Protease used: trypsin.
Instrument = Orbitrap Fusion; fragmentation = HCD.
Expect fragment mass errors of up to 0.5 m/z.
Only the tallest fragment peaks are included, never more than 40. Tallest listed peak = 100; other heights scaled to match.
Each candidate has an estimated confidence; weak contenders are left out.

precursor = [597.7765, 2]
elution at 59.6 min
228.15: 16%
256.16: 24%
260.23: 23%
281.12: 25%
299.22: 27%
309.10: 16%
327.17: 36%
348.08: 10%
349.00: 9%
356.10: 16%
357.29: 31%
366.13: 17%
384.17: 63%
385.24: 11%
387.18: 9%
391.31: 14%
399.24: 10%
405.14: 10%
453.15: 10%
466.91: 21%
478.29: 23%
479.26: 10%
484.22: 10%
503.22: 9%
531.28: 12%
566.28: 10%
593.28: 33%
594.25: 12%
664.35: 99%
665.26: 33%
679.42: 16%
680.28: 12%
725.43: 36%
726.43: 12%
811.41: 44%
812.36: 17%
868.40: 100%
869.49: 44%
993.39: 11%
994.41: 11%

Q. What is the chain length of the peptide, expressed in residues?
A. 12 residues long.

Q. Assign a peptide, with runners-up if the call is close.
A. [-17.0265]-QGSAGFADSMLK, confident

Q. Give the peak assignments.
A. 868.40 = y8, 664.35 = y6, 384.17 = b5, 811.41 = y7, 869.49 = y8 isotope, 327.17 = b4, 665.26 = y6 isotope, 593.28 = y5, 299.22 = a4, 256.16 = b3, 478.29 = y4, 260.23 = y2, 366.13 = b5-H2O, 812.36 = y7 isotope, 356.10 = a5, 228.15 = a3, 309.10 = b4-H2O, 391.31 = y3, 531.28 = b6, 594.25 = y5 isotope, 385.24 = b5 isotope, 479.26 = y4 isotope, 503.22 = a6

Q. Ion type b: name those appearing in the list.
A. b3, b4, b5 and b6.

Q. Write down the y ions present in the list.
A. y2, y3, y4, y5, y6, y7 and y8.

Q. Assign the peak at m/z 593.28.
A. m/z 593.28 is assigned as y5, that is, the last 5 residues (DSMLK), charge 1+.

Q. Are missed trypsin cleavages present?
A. Zero missed sites.